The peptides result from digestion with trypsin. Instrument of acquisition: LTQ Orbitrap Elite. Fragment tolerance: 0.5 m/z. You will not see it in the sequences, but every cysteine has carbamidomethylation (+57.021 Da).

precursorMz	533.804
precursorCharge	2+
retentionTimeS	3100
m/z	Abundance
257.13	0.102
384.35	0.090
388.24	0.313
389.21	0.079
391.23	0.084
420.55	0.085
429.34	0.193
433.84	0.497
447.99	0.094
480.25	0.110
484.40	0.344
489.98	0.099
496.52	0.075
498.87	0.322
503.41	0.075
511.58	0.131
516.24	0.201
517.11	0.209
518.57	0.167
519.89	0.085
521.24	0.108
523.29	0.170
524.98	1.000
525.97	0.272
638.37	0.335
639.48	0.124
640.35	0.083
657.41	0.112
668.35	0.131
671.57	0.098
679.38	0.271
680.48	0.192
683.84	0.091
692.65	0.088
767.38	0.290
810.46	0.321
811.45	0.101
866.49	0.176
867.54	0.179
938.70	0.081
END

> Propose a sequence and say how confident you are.
VTVEIHGVGR (firm, 99%)

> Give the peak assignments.
388.24  y4
638.37  y6
767.38  y7
384.35  y7++
866.49  y8
433.84  y8++
484.40  y9++
429.34  b4
679.38  b6
524.98  prec-H2O++
389.21  y4 iso1
639.48  y6 iso1

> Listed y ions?
y4, y6, y7, y8 and y9.